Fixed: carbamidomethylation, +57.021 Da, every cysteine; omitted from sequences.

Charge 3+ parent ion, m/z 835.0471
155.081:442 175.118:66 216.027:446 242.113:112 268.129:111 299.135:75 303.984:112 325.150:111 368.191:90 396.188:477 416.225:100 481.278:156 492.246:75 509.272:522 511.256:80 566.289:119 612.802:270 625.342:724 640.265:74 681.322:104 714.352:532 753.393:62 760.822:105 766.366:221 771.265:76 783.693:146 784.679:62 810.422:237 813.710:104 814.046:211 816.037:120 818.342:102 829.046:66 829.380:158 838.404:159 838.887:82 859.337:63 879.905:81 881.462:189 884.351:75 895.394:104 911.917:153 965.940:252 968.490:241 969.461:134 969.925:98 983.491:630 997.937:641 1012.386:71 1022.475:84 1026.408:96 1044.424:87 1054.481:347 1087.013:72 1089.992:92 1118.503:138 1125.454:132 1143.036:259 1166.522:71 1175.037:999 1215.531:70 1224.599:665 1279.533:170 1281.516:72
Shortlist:
1) GPP[Oxidation]GAIGDM[Oxidation]GSP[Oxidation]GHP[Oxidation]GAP[Oxidation]GVP[Oxidation]GQP[Oxidation]GAR [likely]
Measured neutral mass: 2502.119 Da
Fragment assignments: y1 (175.118) | y4 (416.225) | y7 (714.352) | y10 (983.491) | y10 2+ (492.246) | y13 (1224.599) | y13 2+ (612.802) | y16 2+ (766.366) | y18 2+ (838.404) | y19 2+ (911.917) | y21 2+ (997.937) | y22 2+ (1054.481) | y23 2+ (1089.992) | y24 2+ (1118.503) | y25 2+ (1175.037) | y25 3+ (783.693) | y26 3+ (816.037) | b2 (155.081) | b3 (268.129) | b4 (325.150) | b5 (396.188) | b6 (509.272) | b7 (566.289) | b8 (681.322) | b14 (1279.533) | b14 2+ (640.265) | b17 2+ (760.822) | b20 2+ (895.394) | y19-CH4SO 2+ (879.905) | y21-CH4SO 2+ (965.940) | y22-CH4SO 2+ (1022.475) | y25-CH4SO 2+ (1143.036) | y25-NH3 2+ (1166.522) | b14-CH4SO (1215.531) | a5 (368.191) | a6 (481.278) | p-CH4SO 3+ (813.710) | p-H2O 3+ (829.046) | p-NH3 3+ (829.380) | internal QP[Oxidation] (242.113) | internal P[Oxidation]GQ (299.135) | p-CH4SO 3+ isotope (814.046)

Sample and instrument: The sample derives from Bos taurus. The sample: material: testes parenchyma. For digestion, trypsin was used. Instrument = Q Exactive; fragmentation = HCD.